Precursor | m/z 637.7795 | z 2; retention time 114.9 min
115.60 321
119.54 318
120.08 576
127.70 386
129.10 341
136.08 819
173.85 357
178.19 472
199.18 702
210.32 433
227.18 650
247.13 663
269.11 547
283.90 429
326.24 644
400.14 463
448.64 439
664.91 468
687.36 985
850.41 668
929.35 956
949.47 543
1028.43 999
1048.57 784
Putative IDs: {"MHMWVEDVLD": 0.75, "anything else": 0.25}
Interpreted peaks: [(247.13, "y2"), (269.11, "b2"), (400.14, "b3"), (929.35, "b7"), (1028.43, "b8")]

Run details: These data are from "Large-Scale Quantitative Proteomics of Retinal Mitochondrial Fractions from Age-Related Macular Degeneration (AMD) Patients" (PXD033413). Source species: Homo sapiens. The sample: material: retinal pigment epithelium, organelle-enriched fraction; clinical group: no AMD (Minnesota Grading System stage 1). The digesting enzyme was trypsin. The mass spectrometer was Orbitrap Fusion Lumos.